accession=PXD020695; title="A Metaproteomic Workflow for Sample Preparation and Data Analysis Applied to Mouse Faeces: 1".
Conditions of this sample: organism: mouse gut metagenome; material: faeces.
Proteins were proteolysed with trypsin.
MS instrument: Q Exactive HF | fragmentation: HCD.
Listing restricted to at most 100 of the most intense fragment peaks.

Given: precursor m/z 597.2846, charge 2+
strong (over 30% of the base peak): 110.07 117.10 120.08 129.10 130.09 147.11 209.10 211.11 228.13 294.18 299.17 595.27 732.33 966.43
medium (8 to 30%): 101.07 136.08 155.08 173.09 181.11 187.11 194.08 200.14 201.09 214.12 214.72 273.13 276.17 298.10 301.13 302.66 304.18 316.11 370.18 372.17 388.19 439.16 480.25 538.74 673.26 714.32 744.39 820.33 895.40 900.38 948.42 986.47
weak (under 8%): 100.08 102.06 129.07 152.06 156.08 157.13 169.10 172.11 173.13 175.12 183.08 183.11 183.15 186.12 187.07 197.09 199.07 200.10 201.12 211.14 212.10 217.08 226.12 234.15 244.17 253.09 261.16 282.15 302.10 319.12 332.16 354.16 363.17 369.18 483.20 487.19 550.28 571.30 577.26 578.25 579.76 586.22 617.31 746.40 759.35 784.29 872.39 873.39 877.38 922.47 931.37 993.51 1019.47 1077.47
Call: LNAYHN(deam)GEFK
ID confidence: 0.99
Also possible: n/a
PTMs: deamidation on N6; Chemical formula: C54H76N14O17; Explained intensity: 64%; Backbone bonds with an ion: 7 of 9; Neutral mass: 1192.555 Da
Annotated peaks: 102.06 -> immonium E | 110.07 -> immonium H | 120.08 -> immonium F | 129.10 -> y1-H2O | 130.09 -> y1-NH3 | 136.08 -> immonium Y | 147.11 -> y1 | 187.07 -> internal GE | 200.14 -> a2 | 211.11 -> b2-NH3 | 228.13 -> b2 | 253.09 -> internal HN(deam) | 273.13 -> internal YH-CO | 276.17 -> y2-H2O | 282.15 -> b3-NH3 | 294.18 -> y2 | 299.17 -> b3 | 301.13 -> internal YH | 302.10 -> internal N(deam)GE | 372.17 -> internal AYH | 439.16 -> internal HN(deam)GE | 480.25 -> y4 | 487.19 -> internal AYHN(deam) | 577.26 -> y5-H2O | 578.25 -> y5-NH3 | 595.27 -> y5 | 714.32 -> b6 | 732.33 -> y6 | 872.39 -> a8 | 877.38 -> y7-H2O | 895.40 -> y7 | 900.38 -> b8 | 948.42 -> y8-H2O | 966.43 -> y8